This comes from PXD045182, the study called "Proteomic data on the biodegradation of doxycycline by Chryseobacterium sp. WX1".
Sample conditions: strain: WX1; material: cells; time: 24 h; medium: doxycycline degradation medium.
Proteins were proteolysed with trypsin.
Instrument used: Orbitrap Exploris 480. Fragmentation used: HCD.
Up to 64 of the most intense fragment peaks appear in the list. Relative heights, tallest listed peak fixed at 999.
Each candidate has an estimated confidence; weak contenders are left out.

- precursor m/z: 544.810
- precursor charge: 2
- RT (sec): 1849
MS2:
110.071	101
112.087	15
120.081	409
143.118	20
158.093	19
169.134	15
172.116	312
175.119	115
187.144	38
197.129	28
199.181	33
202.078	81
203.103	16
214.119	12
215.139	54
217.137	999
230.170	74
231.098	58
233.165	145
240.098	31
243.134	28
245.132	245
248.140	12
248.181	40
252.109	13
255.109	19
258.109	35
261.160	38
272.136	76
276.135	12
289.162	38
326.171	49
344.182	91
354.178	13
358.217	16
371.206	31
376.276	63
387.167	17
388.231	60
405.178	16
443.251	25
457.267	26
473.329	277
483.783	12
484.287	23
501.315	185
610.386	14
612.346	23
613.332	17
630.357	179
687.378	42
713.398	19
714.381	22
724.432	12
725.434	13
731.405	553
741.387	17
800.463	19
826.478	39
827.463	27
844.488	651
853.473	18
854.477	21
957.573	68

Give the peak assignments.
imm R-NH3 = 112.087; y1-NH3 = 158.093; y1 = 175.119; internal IT-CO = 187.144; internal IT-H2O = 197.129; internal TE-CO = 203.103; internal VN = 214.119; internal IT = 215.139; a2 = 217.137; internal TE = 231.098; internal EL = 243.134; b2 = 245.132; y2-NH3 = 272.136; y2 = 289.162; internal ITE-H2O = 326.171; internal ITE = 344.182; b3 = 358.217; y3-NH3 = 371.206; y3 = 388.231; internal TELV = 443.251; internal IITE = 457.267; y4-NH3 = 484.287; y4 = 501.315; y5-H2O = 612.346; y5-NH3 = 613.332; y5 = 630.357; y6-H2O = 713.398; y6-NH3 = 714.381; y6 = 731.405; b7 = 800.463; y7-H2O = 826.478; y7-NH3 = 827.463; y7 = 844.488; y8 = 957.573

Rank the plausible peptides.
MIITELVNR (confident, 99%)

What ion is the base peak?
The annotation at m/z 217.137 is a2, which stands for the first 2 residues (MI), charge 1+, minus CO.

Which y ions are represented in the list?
y1, y2, y3, y4, y5, y6, y7 and y8.

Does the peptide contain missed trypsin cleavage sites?
None present.